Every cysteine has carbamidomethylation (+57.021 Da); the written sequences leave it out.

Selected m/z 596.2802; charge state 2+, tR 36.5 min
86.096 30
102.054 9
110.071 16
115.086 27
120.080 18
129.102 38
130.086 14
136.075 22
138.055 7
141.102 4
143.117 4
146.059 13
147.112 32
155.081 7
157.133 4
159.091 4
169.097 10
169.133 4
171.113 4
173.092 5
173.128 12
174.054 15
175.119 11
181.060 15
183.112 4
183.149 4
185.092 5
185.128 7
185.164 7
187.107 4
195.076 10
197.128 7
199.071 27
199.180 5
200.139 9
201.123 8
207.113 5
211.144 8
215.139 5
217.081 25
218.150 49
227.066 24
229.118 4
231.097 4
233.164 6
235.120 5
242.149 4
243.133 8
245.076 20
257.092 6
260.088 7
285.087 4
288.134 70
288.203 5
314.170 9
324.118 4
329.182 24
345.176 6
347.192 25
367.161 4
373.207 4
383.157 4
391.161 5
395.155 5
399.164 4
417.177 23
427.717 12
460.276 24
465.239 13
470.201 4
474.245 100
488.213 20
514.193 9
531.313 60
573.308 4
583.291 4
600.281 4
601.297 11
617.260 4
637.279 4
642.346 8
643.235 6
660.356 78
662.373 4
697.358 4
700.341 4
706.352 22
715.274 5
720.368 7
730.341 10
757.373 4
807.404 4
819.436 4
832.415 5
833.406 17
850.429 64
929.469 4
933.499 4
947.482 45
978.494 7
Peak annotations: 147.112 = y1, 218.150 = y2, 347.192 = y3, 460.276 = y4, 531.313 = y5, 660.356 = y6, 850.429 = y7, 947.482 = y8, 474.245 = y8++, 245.076 = b2, 129.102 = y1-H2O, 130.086 = y1-NH3, 200.139 = y2-H2O, 201.123 = y2-NH3, 329.182 = y3-H2O, 642.346 = y6-H2O, 832.415 = y7-H2O, 833.406 = y7-NH3, 929.469 = y8-H2O, 465.239 = y8-H2O++, 227.066 = b2-H2O, 324.118 = b3-H2O, 514.193 = b4-H2O, 643.235 = b5-H2O, 102.054 = a1, 217.081 = a2, 157.133 = AI-CO internal, 185.128 = AI internal, 215.139 = IE-CO internal, 243.133 = IE internal, 288.134 = PW[+3.9949] internal, 314.170 = EAI internal, 391.161 = W[+3.9949]EA internal, 399.164 = PW[+3.9949]E-H2O internal, 417.177 = PW[+3.9949]E internal, 488.213 = PW[+3.9949]EA internal, 601.297 = PW[+3.9949]EAI internal, 730.341 = PW[+3.9949]EAIE internal, 86.096 = immonium L/I, 159.091 = immonium W
Peptide: EDPW[+3.9949]EAIEAK, probability 90%
PTMs: oxidation to kynurenine on W4; Molecular formula: C52H78N12O20; Bonds covered: 8 of 9; Neutral mass: 1190.546 Da

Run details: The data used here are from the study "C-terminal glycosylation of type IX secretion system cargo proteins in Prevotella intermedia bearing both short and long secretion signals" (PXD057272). The sample originates from Prevotella intermedia ATCC 25611 = DSM 20706. Enzyme: trypsin. Acquisition instrument: Orbitrap Fusion Lumos.